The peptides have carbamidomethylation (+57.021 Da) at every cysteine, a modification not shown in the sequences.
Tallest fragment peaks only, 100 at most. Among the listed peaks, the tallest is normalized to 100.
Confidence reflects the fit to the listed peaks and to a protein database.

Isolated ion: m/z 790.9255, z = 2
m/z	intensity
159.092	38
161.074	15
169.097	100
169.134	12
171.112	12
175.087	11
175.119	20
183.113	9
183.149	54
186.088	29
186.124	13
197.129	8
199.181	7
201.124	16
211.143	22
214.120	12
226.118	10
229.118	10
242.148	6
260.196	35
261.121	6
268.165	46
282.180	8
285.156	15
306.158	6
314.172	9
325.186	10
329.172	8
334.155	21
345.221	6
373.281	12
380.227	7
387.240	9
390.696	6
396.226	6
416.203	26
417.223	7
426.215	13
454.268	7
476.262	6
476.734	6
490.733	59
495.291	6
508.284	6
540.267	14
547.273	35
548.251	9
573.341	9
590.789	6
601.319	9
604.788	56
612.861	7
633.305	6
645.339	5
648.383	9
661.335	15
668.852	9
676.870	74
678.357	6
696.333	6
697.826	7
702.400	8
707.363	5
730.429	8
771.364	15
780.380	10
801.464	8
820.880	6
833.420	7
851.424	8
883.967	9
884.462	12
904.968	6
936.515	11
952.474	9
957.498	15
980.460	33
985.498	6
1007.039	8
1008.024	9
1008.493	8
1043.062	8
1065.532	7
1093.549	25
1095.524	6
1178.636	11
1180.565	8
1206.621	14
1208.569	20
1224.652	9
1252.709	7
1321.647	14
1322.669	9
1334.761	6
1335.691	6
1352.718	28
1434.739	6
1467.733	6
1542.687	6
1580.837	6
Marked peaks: 260.20 is y2 +IK; 373.28 is y3 +L; 702.40 is y6 +EAE; 936.52 is y8 +PH; 1352.72 is y11 +PYR; 676.87 is y11++; 229.12 is b2 +LD; 645.34 is b5 +PYR; 1008.49 is b8 +PHE; 540.27 is b9++ +A; 1208.57 is b10 +E; 604.79 is b10++; 1321.65 is b11 +L; 661.34 is b11++; 1434.74 is b12 +I; 201.12 is a2; 1580.84 is precursor; 314.17 is internal-AEL; 417.22 is internal-PYR; 780.38 is internal-PYRPHE
First choice: LDPYRPHEAELIK
Reliability: confident
Calculated monoisotopic mass: 1579.8358 Da | Precursor mass error: +0.4 ppm | Intensity explained: 25% | Bonds covered: 8 of 12 | From protein: Isocitrate dehydrogenase [NADP] (icdA, Q1LGX5) | Residues: 493-505

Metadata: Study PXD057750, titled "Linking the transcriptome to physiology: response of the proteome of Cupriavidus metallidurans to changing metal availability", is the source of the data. Species of origin: Cupriavidus metallidurans CH34. The sample: medium: Tris-buffered mineral salt medium with sodium gluconate. The proteins underwent trypsin digestion. The fragmentation method was HCD, and the measurements were made on Orbitrap Exploris 480.